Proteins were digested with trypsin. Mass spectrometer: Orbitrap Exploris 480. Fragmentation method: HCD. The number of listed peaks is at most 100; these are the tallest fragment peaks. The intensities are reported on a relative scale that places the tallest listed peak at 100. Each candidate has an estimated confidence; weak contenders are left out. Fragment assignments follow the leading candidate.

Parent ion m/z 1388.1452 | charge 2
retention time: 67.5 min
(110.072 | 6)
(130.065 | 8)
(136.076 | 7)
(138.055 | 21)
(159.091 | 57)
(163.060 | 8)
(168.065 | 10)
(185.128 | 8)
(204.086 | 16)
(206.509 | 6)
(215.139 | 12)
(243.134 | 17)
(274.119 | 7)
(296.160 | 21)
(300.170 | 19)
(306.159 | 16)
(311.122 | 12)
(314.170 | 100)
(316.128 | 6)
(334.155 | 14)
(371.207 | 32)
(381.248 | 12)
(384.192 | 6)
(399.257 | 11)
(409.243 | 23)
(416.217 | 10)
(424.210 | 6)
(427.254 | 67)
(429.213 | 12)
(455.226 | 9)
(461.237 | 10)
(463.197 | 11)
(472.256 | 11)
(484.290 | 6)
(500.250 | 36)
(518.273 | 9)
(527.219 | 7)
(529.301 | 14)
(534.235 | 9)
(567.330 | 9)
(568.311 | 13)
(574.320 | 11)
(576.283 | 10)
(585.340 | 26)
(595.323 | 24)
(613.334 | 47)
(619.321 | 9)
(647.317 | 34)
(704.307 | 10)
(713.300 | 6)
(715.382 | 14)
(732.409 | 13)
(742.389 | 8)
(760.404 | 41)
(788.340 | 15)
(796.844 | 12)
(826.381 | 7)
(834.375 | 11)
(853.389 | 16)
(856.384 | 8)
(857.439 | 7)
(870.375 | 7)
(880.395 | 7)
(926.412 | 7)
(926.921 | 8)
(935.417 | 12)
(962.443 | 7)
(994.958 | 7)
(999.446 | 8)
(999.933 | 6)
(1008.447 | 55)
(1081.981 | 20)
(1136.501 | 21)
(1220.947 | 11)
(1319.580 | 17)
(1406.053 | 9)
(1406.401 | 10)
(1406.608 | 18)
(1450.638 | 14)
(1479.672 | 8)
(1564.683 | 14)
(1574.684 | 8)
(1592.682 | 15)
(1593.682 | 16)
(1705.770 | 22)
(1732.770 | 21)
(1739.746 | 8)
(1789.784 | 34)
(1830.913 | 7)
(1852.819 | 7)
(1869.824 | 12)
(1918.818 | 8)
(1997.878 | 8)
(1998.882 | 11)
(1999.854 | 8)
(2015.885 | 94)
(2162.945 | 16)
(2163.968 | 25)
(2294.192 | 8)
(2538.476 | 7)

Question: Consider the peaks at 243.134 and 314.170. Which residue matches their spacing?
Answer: A gap of 71.036 fits alanine (A), residue mass 71.037.

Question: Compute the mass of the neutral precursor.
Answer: (m/z − 1.00728) × 2 = 2774.276 Da.

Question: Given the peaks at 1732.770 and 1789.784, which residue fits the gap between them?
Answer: The residue matching the gap of 57.014 is glycine (G), residue mass 57.021.

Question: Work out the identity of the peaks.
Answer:
  311.122 y2
  424.210 y3
  834.375 y6
  962.443 y7
  1136.501 y9
  1450.638 y11
  1564.683 y12
  1732.770 y14
  1789.784 y15
  1918.818 y16
  2015.885 y17
  1008.447 y17++
  2162.945 y18
  1081.981 y18++
  243.134 b2
  314.170 b3
  427.254 b4
  613.334 b5
  760.404 b6
  1997.878 y17-H2O
  1998.882 y17-NH3
  999.446 y17-H2O++
  999.933 y17-NH3++
  296.160 b3-H2O
  409.243 b4-H2O
  595.323 b5-H2O
  742.389 b6-H2O
  215.139 a2
  399.257 a4
  585.340 a5
  732.409 a6
  185.128 internal IA
  274.119 internal SW
  300.170 internal LW
  306.159 internal WF-CO
  334.155 internal WF
  371.207 internal ALW
  484.290 internal IALW
  518.273 internal ALWF
  110.072 imm(H)
  136.076 imm(Y)
  159.091 imm(W)

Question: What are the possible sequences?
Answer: EIALWFPEGPANWQSSQHSWIYE, 99%

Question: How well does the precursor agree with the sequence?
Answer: Compared with the calculated m/z (1388.1455), the error amounts to -0.2 ppm.

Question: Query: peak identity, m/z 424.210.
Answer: m/z 424.210 is labelled y3, which refers to the last 3 residues (IYE), charge 1+.